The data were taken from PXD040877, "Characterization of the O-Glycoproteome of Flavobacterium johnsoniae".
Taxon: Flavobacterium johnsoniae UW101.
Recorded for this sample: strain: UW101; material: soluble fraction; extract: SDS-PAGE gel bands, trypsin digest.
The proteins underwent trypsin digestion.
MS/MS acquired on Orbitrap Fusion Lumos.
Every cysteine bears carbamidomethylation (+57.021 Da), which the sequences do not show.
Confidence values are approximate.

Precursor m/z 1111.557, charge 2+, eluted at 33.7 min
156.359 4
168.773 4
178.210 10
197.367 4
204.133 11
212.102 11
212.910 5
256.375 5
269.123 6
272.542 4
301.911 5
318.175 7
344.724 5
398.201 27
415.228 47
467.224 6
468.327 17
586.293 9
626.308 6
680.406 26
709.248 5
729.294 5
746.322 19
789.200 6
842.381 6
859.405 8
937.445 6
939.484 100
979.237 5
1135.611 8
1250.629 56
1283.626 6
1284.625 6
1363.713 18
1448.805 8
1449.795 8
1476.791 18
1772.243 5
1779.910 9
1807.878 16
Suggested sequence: VVIRPDSGDPVDIICGNPNGK
Confidence: high
PTMs: only the fixed ones | Intensity explained: 81% | Bond coverage: 11 of 20 | Species: Flavobacterium johnsoniae | Precursor neutral mass: 2221.099 Da | Order not shown by the fragments: V1-R4, P5-D6, S7-D9, P10-V11, G16-N17, G20-K21
Assignments: 204.133 (y2), 212.102 (internal NP), 269.123 (internal GNP), 318.175 (y3), 398.201 (y4-17), 415.228 (y4), 468.327 (b4), 586.293 (y6), 680.406 (b6), 729.294 (y7-17), 746.322 (y7), 842.381 (y8-17), 859.405 (y8), 939.484 (b9), 1135.611 (b11), 1250.629 (b12), 1283.626 (y12), 1284.625 (y12 13C), 1363.713 (b13), 1448.805 (a14), 1476.791 (b14), 1807.878 (b17)